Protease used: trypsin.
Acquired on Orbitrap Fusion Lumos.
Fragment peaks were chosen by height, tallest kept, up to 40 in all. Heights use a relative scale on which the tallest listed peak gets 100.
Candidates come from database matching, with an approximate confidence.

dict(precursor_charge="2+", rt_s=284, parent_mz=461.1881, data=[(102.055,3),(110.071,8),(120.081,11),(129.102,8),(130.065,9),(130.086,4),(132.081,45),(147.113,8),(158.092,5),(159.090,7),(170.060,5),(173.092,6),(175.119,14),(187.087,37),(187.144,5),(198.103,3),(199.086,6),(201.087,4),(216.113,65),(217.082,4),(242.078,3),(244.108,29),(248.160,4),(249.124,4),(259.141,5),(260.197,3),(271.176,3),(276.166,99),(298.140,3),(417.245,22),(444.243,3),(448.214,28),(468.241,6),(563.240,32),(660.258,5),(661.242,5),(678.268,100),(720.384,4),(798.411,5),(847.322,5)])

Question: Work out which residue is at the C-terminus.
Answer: R, arginine.

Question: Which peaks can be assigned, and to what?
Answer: y1 = 175.12; y2 = 276.17; y4 = 448.21; y5 = 563.24; y6 = 678.27; b2 = 244.11; y1-NH3 = 158.09; y2-NH3 = 259.14; y6-H2O = 660.26; y6-NH3 = 661.24; y7-NH3 = 847.32; a2 = 216.11; int(DT) = 217.08; immonium W = 159.09

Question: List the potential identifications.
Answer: GWDDGDTR
Conf.: very strong

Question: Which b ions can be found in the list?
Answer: b2.